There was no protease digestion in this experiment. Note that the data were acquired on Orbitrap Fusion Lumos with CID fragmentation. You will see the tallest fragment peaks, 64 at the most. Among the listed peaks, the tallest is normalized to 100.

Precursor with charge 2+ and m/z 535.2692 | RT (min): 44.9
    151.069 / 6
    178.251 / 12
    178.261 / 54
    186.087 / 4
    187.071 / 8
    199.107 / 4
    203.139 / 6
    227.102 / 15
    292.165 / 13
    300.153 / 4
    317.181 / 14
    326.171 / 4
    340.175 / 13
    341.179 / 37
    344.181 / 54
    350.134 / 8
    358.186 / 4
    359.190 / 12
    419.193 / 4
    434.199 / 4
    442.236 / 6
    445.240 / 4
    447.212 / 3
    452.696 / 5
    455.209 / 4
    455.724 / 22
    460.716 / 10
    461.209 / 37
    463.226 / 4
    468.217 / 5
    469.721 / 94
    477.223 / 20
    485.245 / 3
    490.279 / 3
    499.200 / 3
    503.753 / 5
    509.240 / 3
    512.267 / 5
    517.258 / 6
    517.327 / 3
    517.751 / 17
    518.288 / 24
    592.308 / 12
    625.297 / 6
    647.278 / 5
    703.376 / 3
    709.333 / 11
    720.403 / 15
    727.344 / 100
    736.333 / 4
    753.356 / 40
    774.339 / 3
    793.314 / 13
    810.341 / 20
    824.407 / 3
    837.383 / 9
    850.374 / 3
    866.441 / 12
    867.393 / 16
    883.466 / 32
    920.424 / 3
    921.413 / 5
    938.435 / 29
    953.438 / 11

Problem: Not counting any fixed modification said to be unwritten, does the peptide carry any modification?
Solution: No modifications to list.

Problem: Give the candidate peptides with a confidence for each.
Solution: {"GEYKFQNAL": "99%"}

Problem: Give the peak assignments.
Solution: y2 203.139 | y3 317.181 | y4 445.240 | y5 592.308 | y6 720.403 | y7 883.466 | y7²⁺ 442.236 | b2 187.071 | b3 350.134 | b5 625.297 | b6 753.356 | b7 867.393 | b7²⁺ 434.199 | b8 938.435 | b8²⁺ 469.721 | y3-NH3 300.153 | y6-NH3 703.376 | y7-NH3 866.441 | b6-NH3 736.333 | b7-NH3 850.374 | b8-H2O 920.424 | b8-NH3 921.413 | b8-H2O²⁺ 460.716 | int. NA 186.087 | int. YK 292.165

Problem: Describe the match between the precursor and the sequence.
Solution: From the calculated m/z, 535.2693, an error of -0.2 ppm follows.

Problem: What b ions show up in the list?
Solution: b2, b3, b5, b6, b7 and b8.

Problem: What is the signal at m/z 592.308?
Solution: m/z 592.308 is assigned as y5, that is, the last 5 residues (FQNAL), charge 1+.